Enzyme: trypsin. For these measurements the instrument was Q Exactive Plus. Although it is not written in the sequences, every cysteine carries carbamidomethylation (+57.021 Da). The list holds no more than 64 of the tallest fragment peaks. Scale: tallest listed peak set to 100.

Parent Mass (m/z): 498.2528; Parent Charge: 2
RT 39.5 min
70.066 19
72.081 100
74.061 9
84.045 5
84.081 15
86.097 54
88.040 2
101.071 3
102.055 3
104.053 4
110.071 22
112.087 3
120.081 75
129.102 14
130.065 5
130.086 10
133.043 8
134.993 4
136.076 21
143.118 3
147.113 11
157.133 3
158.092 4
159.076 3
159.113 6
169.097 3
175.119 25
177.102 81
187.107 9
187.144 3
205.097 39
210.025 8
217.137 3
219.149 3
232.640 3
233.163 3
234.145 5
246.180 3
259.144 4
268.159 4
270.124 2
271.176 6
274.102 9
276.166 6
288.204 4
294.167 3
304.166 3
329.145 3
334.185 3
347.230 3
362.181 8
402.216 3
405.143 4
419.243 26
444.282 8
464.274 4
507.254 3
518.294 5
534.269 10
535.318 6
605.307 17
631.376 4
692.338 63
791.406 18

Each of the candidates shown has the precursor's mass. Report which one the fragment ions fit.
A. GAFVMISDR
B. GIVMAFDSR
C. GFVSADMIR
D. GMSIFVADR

The answer is C, GFVSADMIR.

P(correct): 99%
Assignments: 72.081 -> imm. V, 177.102 -> a2, 120.081 -> imm. F, 692.338 -> y6, 86.097 -> imm. L/I, 205.097 -> b2, 419.243 -> y3, 175.119 -> y1, 791.406 -> y7, 605.307 -> y5, 534.269 -> y4, 274.102 -> internal SAD, 187.107 -> internal VS, 271.176 -> y2-NH3, 159.113 -> internal VS-CO, 104.053 -> imm. M, 405.143 -> internal SADM, 288.204 -> y2, 158.092 -> y1-NH3, 169.097 -> internal VS-H2O, 304.166 -> b3, 112.087 -> imm. R-NH3, 402.216 -> y3-NH3, 159.076 -> internal SA, 88.040 -> imm. D